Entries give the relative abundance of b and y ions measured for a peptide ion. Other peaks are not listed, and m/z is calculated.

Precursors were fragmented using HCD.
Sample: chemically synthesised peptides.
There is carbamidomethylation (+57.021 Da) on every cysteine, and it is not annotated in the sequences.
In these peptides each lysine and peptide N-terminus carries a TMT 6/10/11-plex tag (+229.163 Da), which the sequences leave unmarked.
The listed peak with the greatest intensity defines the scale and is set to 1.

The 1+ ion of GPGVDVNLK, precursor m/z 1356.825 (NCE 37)
287.192=0.220 b1+
376.276=0.340 y1+
441.266=0.160 b3+
489.360=0.170 y2+
540.334=0.170 b4+
603.403=0.190 y3+
655.361=1.000 b5+
702.471=0.270 y4+
754.430=0.130 b6+
817.498=0.090 y5+
868.473=0.400 b7+
981.557=0.100 b8+
1070.641=0.170 y8+

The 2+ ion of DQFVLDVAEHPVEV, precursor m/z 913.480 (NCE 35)
247.129=0.080 y2+
345.197=0.150 b1+
346.197=0.060 y3+
443.250=0.320 y4+
473.256=0.170 b2+
580.309=0.060 y5+
620.324=0.360 b3+
692.359=0.360 b10++
719.393=0.480 b4+
740.885=0.130 b11++
741.385=0.050 y13++
790.420=0.110 b12++
832.477=0.270 b5+
854.941=0.080 b13++
879.457=0.040 y8+
947.504=1.000 b6+
1046.572=0.370 b7+
1117.609=0.420 b8+
1246.652=0.840 b9+
1383.711=0.090 b10+

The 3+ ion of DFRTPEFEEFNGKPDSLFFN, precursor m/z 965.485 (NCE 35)
133.061=0.500 y1+
280.129=0.546 y2+
324.687=0.318 b3++
345.197=1.000 b1+
375.211=0.182 b4++
427.198=0.045 y3+
488.258=0.523 b6++
492.266=0.091 b2+
561.793=0.136 b7++
626.314=0.568 b8++
648.367=0.136 b3+
690.835=0.863 b9++
749.414=0.091 b4+
764.370=0.250 b10++
821.391=0.318 b11++
839.393=0.114 y7+
849.902=0.091 b12++
960.472=0.454 y14++
975.510=0.136 b6+
1028.531=0.409 b13++
1122.578=0.114 b7+
1134.571=0.387 b15++
1178.087=0.136 b16++
1196.651=0.023 y8+
1234.629=0.182 b17++
1251.621=0.091 b8+
1253.673=0.068 y9+
1275.629=0.068 y19++
1308.163=0.091 b18++
1367.716=0.023 y10+
1380.663=0.114 b9+
1381.697=0.045 b19++
1527.732=0.045 b10+
1698.796=0.045 b12+

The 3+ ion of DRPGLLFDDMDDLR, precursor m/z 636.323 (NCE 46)
175.119=0.450 y1+
251.153=0.030 b2++
288.203=1.000 y2+
328.190=0.040 b4++
345.197=0.100 b1+
384.732=0.030 b5++
403.230=0.110 y3+
441.274=0.050 b6++
501.298=0.050 b2+
514.808=0.020 b7++
518.257=0.020 y4+
572.322=0.130 b8++
629.835=0.190 b9++
649.297=0.080 y5+
655.372=0.020 b4+
752.869=0.030 b11++
764.324=0.050 y6+
768.457=0.020 b5+
810.382=0.010 b12++
879.351=0.030 y7+
1026.420=0.020 y8+
1258.663=0.010 b9+